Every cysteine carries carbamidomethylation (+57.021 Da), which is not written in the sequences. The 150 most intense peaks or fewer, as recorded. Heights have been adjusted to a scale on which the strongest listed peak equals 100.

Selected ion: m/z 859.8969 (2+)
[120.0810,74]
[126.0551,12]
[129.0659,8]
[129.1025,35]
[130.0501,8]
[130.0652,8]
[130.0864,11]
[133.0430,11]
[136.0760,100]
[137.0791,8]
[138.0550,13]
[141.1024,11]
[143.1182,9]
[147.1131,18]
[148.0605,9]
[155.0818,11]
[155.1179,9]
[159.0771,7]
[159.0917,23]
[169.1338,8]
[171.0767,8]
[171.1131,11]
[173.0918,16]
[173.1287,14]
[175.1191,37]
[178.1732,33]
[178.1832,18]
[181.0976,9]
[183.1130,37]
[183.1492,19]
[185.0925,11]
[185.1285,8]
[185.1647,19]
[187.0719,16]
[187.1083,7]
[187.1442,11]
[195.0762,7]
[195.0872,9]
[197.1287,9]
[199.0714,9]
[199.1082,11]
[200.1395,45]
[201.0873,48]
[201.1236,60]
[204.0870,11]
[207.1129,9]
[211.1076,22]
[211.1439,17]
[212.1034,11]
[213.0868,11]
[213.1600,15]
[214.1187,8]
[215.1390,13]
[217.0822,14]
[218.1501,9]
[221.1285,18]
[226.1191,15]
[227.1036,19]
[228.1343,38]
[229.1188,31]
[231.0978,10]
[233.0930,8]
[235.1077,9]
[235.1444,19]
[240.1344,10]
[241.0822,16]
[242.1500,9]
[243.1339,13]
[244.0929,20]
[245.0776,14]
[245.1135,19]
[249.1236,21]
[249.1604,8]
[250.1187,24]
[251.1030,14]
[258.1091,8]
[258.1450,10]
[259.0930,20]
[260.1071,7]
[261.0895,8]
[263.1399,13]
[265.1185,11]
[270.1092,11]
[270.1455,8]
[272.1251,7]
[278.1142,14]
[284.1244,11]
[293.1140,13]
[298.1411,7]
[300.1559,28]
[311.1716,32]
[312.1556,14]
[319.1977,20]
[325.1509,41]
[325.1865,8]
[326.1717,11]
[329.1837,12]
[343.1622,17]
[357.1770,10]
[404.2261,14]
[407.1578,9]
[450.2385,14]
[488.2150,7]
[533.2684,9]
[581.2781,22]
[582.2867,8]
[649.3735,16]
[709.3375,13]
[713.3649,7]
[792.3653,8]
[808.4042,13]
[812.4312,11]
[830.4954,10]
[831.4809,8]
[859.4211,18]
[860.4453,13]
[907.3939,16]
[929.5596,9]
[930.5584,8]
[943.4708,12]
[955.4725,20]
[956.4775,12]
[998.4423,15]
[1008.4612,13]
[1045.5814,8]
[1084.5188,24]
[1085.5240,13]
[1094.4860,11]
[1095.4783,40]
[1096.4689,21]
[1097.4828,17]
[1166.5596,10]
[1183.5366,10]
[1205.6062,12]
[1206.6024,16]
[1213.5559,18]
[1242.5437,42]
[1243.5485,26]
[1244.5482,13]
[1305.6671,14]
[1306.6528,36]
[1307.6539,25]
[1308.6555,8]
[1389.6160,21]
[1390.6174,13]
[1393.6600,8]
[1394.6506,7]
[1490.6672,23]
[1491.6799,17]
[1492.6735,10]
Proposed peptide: NITFFSTN(+0.98)CVEGTAR at M+1
Conf.: 0.90
Lower-ranked matches: nothing close
Molecular formula: C73H112N20O26S; Share of listed intensity explained: 22%; Neutral mass: 1717.779 Da (M+1 peak)
Peaks accounted for:
- 175.1191: y1
- 404.2261: y4
- 533.2684: y5
- 792.3653: y7
- 907.3939: y8
- 1095.4783: y10
- 1242.5437: y11
- 1389.6160: y12
- 1490.6672: y13
- 228.1343: b2
- 329.1837: b3
- 211.1076: b2-17
- 311.1716: b3-18
- 312.1556: b3-17
- 200.1395: a2
- 120.0810: immonium F
- 133.0430: immonium C(cam)
- 1243.5485: y11 iso1
- 1244.5482: y11 iso2
- 1390.6174: y12 iso1
- 1491.6799: y13 iso1
- 1492.6735: y13 iso2

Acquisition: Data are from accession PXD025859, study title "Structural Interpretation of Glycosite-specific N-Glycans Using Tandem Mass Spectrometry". Sample details: organism: Mus musculus; material: brain; treatment: sialidase. The peptides come from proteins digested with trypsin. Fragmentation was carried out by HCD, with Orbitrap Fusion Lumos as the instrument.